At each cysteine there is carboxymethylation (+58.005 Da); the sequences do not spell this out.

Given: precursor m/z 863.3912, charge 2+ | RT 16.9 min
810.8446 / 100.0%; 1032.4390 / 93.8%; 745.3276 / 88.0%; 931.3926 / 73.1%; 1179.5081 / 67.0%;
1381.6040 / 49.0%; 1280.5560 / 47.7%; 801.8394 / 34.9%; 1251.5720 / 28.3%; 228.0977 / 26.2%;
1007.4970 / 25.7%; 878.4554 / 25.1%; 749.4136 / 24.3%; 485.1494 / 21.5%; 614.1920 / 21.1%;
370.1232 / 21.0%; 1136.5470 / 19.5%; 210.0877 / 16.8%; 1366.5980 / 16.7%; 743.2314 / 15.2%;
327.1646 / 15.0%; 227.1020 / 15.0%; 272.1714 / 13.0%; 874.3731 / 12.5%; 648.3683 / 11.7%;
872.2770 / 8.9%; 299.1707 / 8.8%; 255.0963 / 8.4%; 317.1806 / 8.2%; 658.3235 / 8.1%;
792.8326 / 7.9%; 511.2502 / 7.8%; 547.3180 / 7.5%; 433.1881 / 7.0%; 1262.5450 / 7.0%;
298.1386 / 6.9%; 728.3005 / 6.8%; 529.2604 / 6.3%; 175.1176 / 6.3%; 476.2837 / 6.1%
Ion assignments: 175.1176: y1, 227.1020: internal EP, 228.0977: b3-H2O, 272.1714: y2, 327.1646: b4-H2O, 433.1881: y3, 529.2604: b6-H2O, 728.3005: y6-NH3, 745.3276: y6, 874.3731: y7, 931.3926: y8, 1032.4390: y9, 1179.5081: y10, 1262.5450: y11-H2O, 1280.5560: y11, 1381.6040: y12
Hits:
  ASSVTTFTGEPNTCPR, probability 99%
Chemical formula: C71H112N20O28S | Theoretical neutral mass: 1724.7676 Da | Share of listed intensity explained: 54% | Cleavages seen: 10 of 15 | Organism: Homo sapiens | Precursor neutral mass: 1724.768 Da | Residues whose order the peaks leave open: A1-V4, P11-T13

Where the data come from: The sample comes from Homo sapiens. The sample: material: sperm; extract: acid-extracted protamines, gel bands of protamine 1 and 2. The digest was prepared with trypsin. Acquisition instrument: Orbitrap Fusion Lumos.